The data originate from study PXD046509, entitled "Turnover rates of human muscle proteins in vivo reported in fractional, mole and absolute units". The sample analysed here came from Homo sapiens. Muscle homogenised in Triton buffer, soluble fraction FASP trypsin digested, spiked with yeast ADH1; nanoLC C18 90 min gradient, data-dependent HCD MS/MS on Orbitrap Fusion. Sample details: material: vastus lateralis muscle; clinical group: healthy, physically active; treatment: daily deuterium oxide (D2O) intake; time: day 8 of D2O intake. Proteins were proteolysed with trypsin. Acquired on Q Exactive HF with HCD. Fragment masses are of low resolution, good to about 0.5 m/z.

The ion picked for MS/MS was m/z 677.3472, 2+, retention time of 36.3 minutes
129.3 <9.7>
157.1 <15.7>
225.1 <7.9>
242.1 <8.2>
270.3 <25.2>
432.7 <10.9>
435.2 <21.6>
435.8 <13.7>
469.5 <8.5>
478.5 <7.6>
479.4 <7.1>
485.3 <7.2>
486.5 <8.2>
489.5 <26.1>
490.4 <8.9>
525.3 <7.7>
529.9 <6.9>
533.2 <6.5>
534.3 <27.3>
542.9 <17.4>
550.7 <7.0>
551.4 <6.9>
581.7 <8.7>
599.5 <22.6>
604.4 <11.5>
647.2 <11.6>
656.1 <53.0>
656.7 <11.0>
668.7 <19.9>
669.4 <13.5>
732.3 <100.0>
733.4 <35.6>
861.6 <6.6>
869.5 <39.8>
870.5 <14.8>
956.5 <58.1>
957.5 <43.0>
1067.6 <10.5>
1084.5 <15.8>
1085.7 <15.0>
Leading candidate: [Carbamyl]-LLQSHGADTNVR [85%]
Mods: carbamylation on the N-terminus
Formula: C55H92N20O20
Monoisotopic mass: 1352.6797 Da
Intensity explained: 68%
Cleavages seen: 6 of 11
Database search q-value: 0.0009
Protein: Ankyrin repeat domain-containing protein 2 (ANKRD2, Q9GZV1)
Protein positions: 232-243
Taxon: Homo sapiens
Neutral mass: 1352.680 Da
Labelled peaks: 129.3 [a1], 157.1 [b1], 242.1 [a2], 270.3 [b2], 435.2 [y8++], 485.3 [b4], 489.5 [y4], 490.4 [y4 iso1], 542.9 [y10++], 599.5 [y11++], 604.4 [y5 or b5-H2O], 668.7 [prec-H2O++], 732.3 [y7], 733.4 [y7 iso1], 869.5 [y8], 870.5 [y8 iso1], 956.5 [y9], 957.5 [y9 iso1], 1067.6 [y10-NH3], 1084.5 [y10]